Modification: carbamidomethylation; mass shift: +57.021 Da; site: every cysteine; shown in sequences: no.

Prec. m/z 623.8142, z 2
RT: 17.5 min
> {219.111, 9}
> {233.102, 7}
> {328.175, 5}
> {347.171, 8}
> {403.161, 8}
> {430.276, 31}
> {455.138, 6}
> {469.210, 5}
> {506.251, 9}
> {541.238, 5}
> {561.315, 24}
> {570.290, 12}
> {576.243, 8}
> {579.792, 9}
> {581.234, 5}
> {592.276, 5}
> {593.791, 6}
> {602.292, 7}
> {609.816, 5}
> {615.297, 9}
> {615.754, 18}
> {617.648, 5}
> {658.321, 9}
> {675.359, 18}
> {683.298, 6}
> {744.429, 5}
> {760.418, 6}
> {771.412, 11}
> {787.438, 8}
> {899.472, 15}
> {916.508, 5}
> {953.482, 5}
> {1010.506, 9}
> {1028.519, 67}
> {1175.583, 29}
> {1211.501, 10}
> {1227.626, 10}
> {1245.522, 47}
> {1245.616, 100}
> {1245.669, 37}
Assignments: nothing assigned
Sequence: not identified

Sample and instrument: Sample species: Akkermansia muciniphila ATCC BAA-835. Recorded for this sample: strain: ATCC BAA-835; treatment: monoculture; medium: BHI base medium; material: cell pellet; time: 24 h. Proteins were digested with trypsin. Source instrument: timsTOF Pro.